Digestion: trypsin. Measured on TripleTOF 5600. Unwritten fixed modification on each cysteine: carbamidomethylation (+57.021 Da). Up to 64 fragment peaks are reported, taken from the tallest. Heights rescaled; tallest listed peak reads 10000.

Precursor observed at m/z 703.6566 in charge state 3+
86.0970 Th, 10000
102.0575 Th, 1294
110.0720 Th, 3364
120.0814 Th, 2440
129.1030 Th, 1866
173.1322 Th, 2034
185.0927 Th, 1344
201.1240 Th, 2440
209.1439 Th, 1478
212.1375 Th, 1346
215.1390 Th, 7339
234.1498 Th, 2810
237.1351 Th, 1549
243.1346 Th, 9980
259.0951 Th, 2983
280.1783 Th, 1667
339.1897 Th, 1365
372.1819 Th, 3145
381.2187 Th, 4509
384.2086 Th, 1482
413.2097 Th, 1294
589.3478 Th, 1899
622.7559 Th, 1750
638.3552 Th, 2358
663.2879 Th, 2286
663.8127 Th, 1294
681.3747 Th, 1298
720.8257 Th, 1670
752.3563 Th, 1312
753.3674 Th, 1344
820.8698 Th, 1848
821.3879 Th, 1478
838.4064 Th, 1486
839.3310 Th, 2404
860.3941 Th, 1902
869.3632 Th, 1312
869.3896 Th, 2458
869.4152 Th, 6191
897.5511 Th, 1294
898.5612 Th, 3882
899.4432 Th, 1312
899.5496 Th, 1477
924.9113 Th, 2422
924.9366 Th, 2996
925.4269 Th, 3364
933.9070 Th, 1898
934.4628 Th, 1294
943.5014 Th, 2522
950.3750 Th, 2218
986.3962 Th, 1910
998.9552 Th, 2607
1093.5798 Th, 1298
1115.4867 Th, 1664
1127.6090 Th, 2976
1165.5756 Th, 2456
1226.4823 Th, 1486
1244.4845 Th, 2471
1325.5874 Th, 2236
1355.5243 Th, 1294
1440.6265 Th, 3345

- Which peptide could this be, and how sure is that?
  IEEPSIDCHEFEELFSK (prob. 99%)

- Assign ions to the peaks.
  86.0970  immonium L/I
243.1346  b2
215.1390  a2
381.2187  y3
110.0720  immonium H
1440.6265  y11
372.1819  b3
259.0951  internal EE
869.3896  y14++
1165.5756  y9
120.0814  immonium F
201.1240  internal SI
924.9113  y15-H2O++
663.2879  y10++
1325.5874  y10
860.3941  y14-H2O++
933.9070  y15++
129.1030  y1-H2O
820.8698  y13++
185.0927  internal PS
899.4432  y7